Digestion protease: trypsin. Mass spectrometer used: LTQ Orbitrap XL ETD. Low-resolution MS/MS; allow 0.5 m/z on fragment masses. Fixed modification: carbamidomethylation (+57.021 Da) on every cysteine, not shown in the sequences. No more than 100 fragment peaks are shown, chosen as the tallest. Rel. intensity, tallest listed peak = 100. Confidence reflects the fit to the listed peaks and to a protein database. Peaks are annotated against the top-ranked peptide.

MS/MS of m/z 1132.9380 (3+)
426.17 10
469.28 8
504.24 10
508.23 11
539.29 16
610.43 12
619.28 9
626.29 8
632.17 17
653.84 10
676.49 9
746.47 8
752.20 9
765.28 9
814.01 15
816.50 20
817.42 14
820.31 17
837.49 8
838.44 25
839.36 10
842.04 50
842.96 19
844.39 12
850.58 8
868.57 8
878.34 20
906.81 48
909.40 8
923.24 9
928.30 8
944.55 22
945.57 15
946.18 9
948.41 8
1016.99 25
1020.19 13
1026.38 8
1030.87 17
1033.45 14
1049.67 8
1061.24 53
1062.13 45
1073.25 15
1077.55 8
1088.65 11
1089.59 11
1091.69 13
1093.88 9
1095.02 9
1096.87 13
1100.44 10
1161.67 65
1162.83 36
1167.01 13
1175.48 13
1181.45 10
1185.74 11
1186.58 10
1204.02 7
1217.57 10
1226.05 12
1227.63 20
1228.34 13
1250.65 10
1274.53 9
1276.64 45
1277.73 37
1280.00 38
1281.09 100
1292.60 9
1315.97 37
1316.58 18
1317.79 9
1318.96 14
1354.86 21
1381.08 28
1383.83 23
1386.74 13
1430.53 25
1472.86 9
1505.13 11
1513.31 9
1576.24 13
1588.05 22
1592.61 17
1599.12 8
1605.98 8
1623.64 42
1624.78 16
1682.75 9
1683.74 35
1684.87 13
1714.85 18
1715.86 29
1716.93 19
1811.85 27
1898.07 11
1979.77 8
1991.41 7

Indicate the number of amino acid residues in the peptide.
It contains 31 residues.

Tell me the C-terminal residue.
Arginine, symbol R.

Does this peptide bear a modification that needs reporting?
No modifications to list.

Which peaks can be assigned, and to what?
ion	m/z
y4	504.24
y5	632.17
y7	816.50
y8	944.55
y10	1185.74
y13	1472.86
y15	1682.75
y15++	842.04
y19++	1061.24
y21++	1175.48
y23++	1280.00
y24++	1315.97
b4	426.17
b5	539.29
b8	838.44
b11	1161.67
b12	1276.64
b16	1714.85
b17	1811.85
b17++	906.81
b23++	1227.63
b29++	1576.24
b8 isotope	839.36
y8 isotope	945.57
b11 isotope	1162.83
y10 isotope	1186.58
b12 isotope	1277.73

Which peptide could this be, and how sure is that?
- PNLTLVEAPLLDPNVQPLSAEQLQALQEEAR, very strong, 99%

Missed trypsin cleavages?
None.

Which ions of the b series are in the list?
b4, b5, b8, b11, b12, b16, b17, b23 and b29.

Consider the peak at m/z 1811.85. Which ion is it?
That's b17 at m/z 1811.85, in other words the first 17 residues (PNLTLVEAPLLDPNVQP), charge 1+.

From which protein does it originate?
GTP-binding nuclear protein (C3747_137g57, A0A2V2WJU9), residues 174 to 204.